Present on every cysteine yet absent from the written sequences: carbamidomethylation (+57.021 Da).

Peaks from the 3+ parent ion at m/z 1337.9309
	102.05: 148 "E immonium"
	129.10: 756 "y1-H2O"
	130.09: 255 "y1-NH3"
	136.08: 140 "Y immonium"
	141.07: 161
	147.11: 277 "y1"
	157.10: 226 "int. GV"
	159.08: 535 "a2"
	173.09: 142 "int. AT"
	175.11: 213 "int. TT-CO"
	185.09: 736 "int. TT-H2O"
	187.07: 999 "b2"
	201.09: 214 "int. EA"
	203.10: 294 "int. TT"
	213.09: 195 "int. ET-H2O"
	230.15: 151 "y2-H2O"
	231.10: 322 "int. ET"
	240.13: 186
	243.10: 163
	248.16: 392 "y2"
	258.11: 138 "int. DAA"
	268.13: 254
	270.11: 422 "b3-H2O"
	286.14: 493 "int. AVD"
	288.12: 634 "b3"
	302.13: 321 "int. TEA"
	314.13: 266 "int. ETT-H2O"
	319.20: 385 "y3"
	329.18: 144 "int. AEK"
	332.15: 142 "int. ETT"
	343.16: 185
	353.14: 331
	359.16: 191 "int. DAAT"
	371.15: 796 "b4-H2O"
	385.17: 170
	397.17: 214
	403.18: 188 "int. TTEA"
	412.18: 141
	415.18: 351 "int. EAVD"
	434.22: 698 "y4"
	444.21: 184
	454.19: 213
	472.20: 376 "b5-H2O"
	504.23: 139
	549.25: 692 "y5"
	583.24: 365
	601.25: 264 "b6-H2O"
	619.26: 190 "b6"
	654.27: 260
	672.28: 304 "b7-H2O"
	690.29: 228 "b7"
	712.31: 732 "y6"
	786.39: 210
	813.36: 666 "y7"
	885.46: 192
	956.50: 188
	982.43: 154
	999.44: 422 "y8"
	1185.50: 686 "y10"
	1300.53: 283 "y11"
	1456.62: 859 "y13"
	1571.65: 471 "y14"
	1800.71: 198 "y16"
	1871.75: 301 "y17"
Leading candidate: GETTTEAVDAATAEKVFKQYANDN(deam)GVDGEWTYDDATK (95%)
Chemical formula: C172H255N43O68 | Theoretical neutral mass: 4010.7818 Da | Precursor mass error: -2.7 ppm | Intensity explained: 83% | Backbone bonds with an ion: 18 of 36 | Protein: Immunoglobulin G-binding protein G (spg, P06654) | Species: Streptococcus sp. | Measured neutral mass: 4010.771 Da | Order not fixed by the main ion series: G1-E2, T4-E6, V8-Y20, N22-D23, G25-V26, G28-E29

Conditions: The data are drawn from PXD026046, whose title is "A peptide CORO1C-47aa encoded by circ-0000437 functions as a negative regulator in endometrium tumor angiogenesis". The biological source of the sample is Homo sapiens. Recorded for this sample: strain: HEC-1-B; material: cells; treatment: IgG control immunoprecipitation. Peptides were generated by digestion with trypsin. Measured on LTQ Orbitrap Elite (HCD).